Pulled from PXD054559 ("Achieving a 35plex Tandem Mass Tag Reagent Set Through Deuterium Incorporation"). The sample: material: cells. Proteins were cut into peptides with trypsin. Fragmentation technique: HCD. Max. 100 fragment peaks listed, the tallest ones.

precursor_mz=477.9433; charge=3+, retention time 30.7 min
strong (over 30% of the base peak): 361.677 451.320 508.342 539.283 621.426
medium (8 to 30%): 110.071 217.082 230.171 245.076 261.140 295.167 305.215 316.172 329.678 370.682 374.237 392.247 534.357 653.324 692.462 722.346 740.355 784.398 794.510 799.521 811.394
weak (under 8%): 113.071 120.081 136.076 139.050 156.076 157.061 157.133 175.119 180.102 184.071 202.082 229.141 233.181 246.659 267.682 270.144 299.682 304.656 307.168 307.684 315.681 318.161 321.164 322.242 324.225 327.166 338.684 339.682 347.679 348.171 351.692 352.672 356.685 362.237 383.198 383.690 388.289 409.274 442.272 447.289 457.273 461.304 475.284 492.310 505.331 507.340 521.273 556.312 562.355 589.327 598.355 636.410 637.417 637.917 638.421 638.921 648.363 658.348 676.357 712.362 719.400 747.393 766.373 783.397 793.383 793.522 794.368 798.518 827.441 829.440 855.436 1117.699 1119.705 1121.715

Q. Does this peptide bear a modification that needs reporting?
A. Yes. What should be reported: a TMTpro tag on the N-terminus, oxidation on M2 and a TMTpro tag on K8.

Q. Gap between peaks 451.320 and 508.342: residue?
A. Gap: 57.022 | Match: glycine (G) | Residue mass: 57.021

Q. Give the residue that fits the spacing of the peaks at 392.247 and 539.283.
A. Subtraction gives 147.036, which matches the residue mass of methionine (M) with oxidation (147.035).

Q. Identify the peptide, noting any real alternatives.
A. (tmtpro)-SM(ox)NSALGK(tmtpro) (0.99)

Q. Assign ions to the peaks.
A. [(305.215, "cleaved tag"), (392.247, "b_1"), (451.320, "y_1"), (475.284, "b_2-CH4SO"), (508.342, "y_2"), (521.273, "b_2-H2O"), (539.283, "b_2"), (589.327, "b_3-CH4SO"), (621.426, "y_3"), (653.324, "b_3"), (676.357, "b_4-CH4SO"), (692.462, "y_4"), (712.362, "a_4"), (722.346, "b_4-H2O"), (740.355, "b_4"), (747.393, "b_5-CH4SO"), (783.397, "a_5"), (793.383, "b_5-H2O"), (794.368, "b_5-NH3"), (811.394, "b_5")]

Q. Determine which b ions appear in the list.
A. b1, b2, b3, b4 and b5.

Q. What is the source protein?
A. Aminoacyl tRNA synthase complex-interacting multifunctional protein 2 (AIMP2, Q13155), residues 258 to 265.

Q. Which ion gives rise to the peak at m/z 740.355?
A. At m/z 740.355: b_4, corresponding to the first 4 residues (SMNS), charge 1+.

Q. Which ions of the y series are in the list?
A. y1, y2, y3 and y4.